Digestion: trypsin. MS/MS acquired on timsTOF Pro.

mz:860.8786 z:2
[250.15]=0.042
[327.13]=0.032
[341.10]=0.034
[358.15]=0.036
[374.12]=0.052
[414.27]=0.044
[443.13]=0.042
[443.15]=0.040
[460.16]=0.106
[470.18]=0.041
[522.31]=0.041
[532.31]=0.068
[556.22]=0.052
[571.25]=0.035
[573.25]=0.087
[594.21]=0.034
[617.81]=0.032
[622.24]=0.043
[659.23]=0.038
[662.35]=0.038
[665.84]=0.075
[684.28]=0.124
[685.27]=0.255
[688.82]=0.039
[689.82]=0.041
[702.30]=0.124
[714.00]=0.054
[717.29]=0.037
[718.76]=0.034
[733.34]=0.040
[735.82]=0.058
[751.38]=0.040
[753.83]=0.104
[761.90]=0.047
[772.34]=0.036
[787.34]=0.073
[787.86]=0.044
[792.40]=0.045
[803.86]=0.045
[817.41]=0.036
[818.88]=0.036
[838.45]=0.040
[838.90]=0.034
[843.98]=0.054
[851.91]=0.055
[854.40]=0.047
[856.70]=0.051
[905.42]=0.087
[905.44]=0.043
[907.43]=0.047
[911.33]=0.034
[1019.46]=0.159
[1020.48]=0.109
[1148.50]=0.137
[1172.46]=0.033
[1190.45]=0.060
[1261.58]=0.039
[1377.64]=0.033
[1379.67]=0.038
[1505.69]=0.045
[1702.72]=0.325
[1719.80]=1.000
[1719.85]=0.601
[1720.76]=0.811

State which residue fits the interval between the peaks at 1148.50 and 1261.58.
The gap is 113.08, which matches leucine or isoleucine (L/I), residue mass 113.08.

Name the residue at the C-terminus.
K (lysine).

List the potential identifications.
{"NTEDLENDEELGNTK": "99%"}

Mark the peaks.
| m/z | ion |
|---|---|
| 532.31 | y_5 |
| 905.42 | y_8 |
| 1019.46 | y_9 |
| 1148.50 | y_10 |
| 1261.58 | y_11 |
| 803.86 | y_14 2+ |
| 460.16 | b_4 |
| 573.25 | b_5 |
| 702.30 | b_6 |
| 327.13 | b_3-H2O |
| 443.15 | b_4-NH3 |
| 556.22 | b_5-NH3 |
| 684.28 | b_6-H2O |
| 685.27 | b_6-NH3 |
| 1720.76 | precursor |

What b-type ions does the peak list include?
b4, b5 and b6.

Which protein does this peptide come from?
Fibrous sheath-interacting protein 1 (Fsip1, Q9D3V5), residues 160 to 174.